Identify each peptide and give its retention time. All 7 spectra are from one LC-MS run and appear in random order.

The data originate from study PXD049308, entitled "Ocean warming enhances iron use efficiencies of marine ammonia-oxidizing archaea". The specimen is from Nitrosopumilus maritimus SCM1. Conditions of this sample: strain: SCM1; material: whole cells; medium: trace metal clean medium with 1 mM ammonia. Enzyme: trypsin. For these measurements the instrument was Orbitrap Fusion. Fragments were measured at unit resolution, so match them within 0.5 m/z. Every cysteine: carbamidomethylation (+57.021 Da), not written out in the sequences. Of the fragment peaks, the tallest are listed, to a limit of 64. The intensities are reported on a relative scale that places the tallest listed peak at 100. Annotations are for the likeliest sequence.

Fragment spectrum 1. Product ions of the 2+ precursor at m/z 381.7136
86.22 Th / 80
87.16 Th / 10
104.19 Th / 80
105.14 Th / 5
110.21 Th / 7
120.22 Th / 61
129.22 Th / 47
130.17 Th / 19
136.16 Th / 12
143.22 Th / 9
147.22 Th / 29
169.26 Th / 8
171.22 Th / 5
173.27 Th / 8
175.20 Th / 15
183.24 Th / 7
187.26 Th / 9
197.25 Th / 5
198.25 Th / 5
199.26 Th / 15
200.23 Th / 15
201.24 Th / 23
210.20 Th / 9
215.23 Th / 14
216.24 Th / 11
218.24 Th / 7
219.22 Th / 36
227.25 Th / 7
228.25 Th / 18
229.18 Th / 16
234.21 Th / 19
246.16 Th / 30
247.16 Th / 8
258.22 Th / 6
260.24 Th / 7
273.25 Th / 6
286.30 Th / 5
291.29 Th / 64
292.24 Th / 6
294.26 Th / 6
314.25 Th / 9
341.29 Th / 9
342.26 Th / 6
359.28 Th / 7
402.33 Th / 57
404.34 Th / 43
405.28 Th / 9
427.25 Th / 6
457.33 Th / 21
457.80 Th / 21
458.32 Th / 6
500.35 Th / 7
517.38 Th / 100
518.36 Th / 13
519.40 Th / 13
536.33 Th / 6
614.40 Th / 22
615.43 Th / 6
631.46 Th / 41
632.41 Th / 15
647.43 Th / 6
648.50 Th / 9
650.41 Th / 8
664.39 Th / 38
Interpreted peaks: 147.22 y1+ +K; 234.21 y2+ +S; 291.29 y3+ +G; 404.34 y4+ +L; 517.38 y5+ +L; 631.46 y6+ +N; 246.16 b2+ +MN; 359.28 b3+ +L; 129.22 y1-H2O+; 273.25 y3-H2O+; 500.35 y5-NH3+; 614.40 y6-NH3+; 341.29 b3-H2O+; 218.24 a2+; 86.22 immonium L/I; 405.28 y4+ isotope; 518.36 y5+ isotope; 615.43 y6-NH3+ isotope; 632.41 y6+ isotope
Ranked matches:
#1 MNLLGSK [0.99]
RT: 15.6 min

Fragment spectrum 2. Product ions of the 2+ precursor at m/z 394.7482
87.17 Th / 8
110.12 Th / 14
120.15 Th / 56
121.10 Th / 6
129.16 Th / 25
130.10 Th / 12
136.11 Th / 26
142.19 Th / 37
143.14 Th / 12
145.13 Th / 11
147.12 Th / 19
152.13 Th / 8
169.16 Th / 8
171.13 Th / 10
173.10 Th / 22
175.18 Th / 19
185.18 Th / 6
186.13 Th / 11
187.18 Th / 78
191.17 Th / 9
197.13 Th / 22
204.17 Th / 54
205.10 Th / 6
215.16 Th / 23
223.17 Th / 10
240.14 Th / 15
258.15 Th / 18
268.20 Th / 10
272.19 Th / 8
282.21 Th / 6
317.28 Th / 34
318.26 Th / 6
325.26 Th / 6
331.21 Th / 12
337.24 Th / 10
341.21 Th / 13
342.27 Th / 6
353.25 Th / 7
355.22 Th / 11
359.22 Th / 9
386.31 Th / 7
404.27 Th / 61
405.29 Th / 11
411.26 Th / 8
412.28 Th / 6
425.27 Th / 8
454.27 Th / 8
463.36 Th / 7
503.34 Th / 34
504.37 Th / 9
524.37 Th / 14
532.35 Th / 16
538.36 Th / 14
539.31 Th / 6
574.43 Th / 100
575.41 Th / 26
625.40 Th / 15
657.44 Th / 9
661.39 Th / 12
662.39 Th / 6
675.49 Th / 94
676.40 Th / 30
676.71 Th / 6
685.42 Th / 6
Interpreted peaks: 147.12 y1+ +K; 204.17 y2+ +G; 317.28 y3+ +L; 404.27 y4+ +S; 503.34 y5+ +V; 574.43 y6+ +A; 675.49 y7+ +T; 215.16 b2+ +IT; 129.16 y1-H2O+; 186.13 y2-H2O+; 657.44 y7-H2O+; 197.13 b2-H2O+; 268.20 b3-H2O+; 454.27 b5-H2O+; 187.18 a2+; 258.15 a3+; 405.29 y4+ isotope; 504.37 y5+ isotope; 575.41 y6+ isotope; 676.40 y7+ isotope
Ranked matches:
#1 ITAVSLGK [0.99]
RT: 11.5 min

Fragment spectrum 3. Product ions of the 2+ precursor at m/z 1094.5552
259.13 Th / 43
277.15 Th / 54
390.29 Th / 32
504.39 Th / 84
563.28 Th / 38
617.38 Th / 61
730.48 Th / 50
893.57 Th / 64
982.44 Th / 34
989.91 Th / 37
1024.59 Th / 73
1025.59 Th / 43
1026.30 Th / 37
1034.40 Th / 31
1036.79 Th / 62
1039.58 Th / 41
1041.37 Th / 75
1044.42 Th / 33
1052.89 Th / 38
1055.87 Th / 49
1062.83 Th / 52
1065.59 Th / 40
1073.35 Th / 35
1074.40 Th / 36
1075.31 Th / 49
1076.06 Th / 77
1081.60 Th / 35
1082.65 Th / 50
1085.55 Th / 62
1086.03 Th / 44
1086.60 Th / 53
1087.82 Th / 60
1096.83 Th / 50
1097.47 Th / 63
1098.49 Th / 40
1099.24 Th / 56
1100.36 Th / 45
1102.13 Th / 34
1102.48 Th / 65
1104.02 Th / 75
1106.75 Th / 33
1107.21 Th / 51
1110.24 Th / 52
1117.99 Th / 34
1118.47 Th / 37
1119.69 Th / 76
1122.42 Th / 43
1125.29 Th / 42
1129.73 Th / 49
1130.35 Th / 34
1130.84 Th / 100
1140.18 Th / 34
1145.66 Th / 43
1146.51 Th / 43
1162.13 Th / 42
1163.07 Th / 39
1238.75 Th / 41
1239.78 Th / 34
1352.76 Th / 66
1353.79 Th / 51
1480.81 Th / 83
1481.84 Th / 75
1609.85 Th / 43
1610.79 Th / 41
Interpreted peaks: 390.29 y4+; 504.39 y5+ +N; 617.38 y6+ +I; 730.48 y7+ +L; 893.57 y8+ +Y; 1024.59 y9+ +M; 1238.75 y11+ +TL; 1352.76 y12+ +N; 1480.81 y14+ +GA; 1609.85 y15+ +E; 1085.55 parent-H2O++; 1025.59 y9+ isotope; 1239.78 y11+ isotope; 1353.79 y12+ isotope; 1481.84 y14+ isotope; 1610.79 y15+ isotope
Ranked matches:
#1 SLGSSFEGANTLMYLINGSVK [0.99]
RT: 53.6 min

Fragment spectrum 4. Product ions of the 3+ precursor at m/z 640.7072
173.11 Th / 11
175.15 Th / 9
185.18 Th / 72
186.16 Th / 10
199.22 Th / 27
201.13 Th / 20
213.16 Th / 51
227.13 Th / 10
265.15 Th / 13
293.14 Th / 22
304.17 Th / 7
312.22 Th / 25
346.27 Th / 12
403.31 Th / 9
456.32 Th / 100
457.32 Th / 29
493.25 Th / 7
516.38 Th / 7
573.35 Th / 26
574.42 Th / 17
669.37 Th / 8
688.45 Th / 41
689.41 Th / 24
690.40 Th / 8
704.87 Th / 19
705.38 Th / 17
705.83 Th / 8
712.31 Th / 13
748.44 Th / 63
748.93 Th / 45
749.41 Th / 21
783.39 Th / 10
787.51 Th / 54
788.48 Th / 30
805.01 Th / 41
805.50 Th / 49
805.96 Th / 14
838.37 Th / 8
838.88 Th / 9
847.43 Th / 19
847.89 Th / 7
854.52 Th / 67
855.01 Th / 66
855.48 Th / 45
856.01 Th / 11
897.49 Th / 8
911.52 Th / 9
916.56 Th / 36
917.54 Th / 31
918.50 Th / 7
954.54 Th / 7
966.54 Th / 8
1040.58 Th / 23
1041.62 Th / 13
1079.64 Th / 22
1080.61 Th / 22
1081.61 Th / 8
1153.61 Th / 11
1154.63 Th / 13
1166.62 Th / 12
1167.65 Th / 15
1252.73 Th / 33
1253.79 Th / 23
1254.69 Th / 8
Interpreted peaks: 175.15 y1+ +R; 456.32 y4+ +PAL; 966.54 y9+; 669.37 y12++ +TNR; 704.87 y13++ +A; 748.44 y14++ +S; 805.01 y15++ +I; 854.52 y16++ +V; 911.52 y17++ +I; 213.16 b2+ +VI; 312.22 b3+ +V; 954.54 b9+; 185.18 a2+; 457.32 y4+ isotope
Ranked matches:
#1 VIVISATNRPNAIDPALR [0.99]
RT: 25.4 min

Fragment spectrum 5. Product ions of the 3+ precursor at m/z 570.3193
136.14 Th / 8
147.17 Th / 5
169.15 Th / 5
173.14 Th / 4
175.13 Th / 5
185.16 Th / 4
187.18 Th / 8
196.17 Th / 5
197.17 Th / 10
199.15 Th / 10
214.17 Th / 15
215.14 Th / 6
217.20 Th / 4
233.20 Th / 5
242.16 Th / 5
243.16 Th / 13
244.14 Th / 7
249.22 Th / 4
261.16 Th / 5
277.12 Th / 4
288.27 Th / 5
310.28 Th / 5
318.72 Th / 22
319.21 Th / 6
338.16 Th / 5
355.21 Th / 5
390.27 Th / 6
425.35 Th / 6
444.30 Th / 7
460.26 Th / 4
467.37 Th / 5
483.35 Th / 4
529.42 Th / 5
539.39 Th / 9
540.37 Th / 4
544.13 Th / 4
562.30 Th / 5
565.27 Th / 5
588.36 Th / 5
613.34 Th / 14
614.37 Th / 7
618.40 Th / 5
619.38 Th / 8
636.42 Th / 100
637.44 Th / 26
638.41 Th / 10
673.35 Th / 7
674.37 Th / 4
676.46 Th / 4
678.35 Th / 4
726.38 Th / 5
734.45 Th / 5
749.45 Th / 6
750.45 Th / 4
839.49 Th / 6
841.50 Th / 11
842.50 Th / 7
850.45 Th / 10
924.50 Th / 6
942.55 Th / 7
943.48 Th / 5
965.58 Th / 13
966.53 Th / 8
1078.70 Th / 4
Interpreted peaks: 175.13 y1+ +R; 288.27 y2+ +L; 425.35 y3+ +H; 539.39 y4+ +N; 636.42 y5+ +P; 318.72 y5++; 749.45 y6+ +I; 850.45 y7+ +T; 965.58 y8+ +D; 483.35 y8++; 1078.70 y9+ +L; 734.45 y12++ +IEF; 242.16 b2+ +QI; 355.21 b3+ +I; 618.40 y5-H2O+; 619.38 y5-NH3+; 841.50 b7-H2O+; 942.55 b8-H2O+; 214.17 a2+; 613.34 y10++ or b5-H2O+; 540.37 y4+ isotope; 637.44 y5+ isotope; 966.53 y8+ isotope
Ranked matches:
#1 QIIEFLDTIPNHLR [0.99]
RT: 43.2 min

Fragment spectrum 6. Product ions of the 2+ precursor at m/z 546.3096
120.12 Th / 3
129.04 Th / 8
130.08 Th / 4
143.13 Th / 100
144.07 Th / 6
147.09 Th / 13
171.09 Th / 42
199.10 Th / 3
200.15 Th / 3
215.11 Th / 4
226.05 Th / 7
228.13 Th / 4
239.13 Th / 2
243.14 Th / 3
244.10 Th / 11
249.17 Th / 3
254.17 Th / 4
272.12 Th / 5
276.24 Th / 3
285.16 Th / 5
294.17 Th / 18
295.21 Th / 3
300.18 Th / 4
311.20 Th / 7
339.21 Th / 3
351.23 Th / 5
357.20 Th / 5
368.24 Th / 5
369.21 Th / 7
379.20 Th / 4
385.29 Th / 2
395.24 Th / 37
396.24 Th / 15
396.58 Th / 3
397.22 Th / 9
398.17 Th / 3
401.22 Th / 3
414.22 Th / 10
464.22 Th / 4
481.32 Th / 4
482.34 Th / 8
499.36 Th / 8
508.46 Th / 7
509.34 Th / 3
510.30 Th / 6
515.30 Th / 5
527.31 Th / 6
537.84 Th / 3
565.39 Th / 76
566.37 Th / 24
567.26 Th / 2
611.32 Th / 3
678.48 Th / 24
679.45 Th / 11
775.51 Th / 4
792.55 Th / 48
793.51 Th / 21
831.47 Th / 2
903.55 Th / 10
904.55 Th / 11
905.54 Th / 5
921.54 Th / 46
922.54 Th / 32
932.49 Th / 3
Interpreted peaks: 147.09 y1+ +K; 294.17 y2+ +F; 395.24 y3+ +T; 508.46 y4+ +I; 565.39 y5+ +G; 678.48 y6+ +I; 792.55 y7+ +N; 921.54 y8+ +E; 171.09 b2+ +GL; 300.18 b3+ +E; 414.22 b4+ +N; 527.31 b5+ +I; 276.24 y2-H2O+; 775.51 y7-NH3+; 903.55 y8-H2O+; 904.55 y8-NH3+; 510.30 b5-NH3+; 143.13 a2+; 272.12 a3+; 499.36 a5+; 120.12 immonium F; 566.37 y5+ isotope; 679.45 y6+ isotope; 793.51 y7+ isotope; 905.54 y8-NH3+ isotope; 922.54 y8+ isotope
Ranked matches:
#1 GLENIGITFK [0.99]
RT: 31.3 min

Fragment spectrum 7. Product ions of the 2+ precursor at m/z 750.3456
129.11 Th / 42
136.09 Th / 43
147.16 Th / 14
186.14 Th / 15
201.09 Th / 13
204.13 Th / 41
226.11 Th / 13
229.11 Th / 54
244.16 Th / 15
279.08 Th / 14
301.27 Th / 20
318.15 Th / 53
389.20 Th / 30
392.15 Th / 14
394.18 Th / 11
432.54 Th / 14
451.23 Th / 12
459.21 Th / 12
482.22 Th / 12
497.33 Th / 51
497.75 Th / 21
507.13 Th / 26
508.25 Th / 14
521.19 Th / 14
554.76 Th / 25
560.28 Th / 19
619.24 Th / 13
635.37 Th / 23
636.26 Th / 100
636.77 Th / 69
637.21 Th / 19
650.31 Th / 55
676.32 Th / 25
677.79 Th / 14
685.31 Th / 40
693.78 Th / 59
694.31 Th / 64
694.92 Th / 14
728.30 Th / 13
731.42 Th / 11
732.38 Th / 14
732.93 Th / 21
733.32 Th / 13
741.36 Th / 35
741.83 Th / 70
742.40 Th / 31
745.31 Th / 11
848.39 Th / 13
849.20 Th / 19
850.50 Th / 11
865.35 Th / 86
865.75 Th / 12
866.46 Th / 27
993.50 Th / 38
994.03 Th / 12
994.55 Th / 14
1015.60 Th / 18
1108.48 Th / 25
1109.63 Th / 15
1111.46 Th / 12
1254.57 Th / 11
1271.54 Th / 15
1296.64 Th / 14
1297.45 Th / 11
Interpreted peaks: 147.16 y1+ +K; 204.13 y2+ +G; 318.15 y3+ +N; 389.20 y4+ +A; 650.31 y6+ +CT; 865.35 y8+ +NT; 993.50 y9+ +K; 497.33 y9++; 1108.48 y10+ +D; 554.76 y10++; 1271.54 y11+ +Y; 636.26 y11++; 693.78 y12++ +D; 229.11 b2+ +ID; 392.15 b3+ +Y; 507.13 b4+ +D; 635.37 b5+ +K; 850.50 b7+ +NT; 1111.46 b9+ +CT; 1296.64 b11+ +AN; 129.11 y1-H2O+; 186.14 y2-H2O+; 848.39 y8-NH3+; 1254.57 y11-NH3+; 731.42 b6-H2O+; 732.38 b6-NH3+; 201.09 a2+; 741.36 parent-H2O++; 136.09 immonium Y; 1109.63 y10+ isotope; 1297.45 b11+ isotope
Ranked matches:
#1 IDYDKNTCTANGK [0.99]
RT: 5.1 min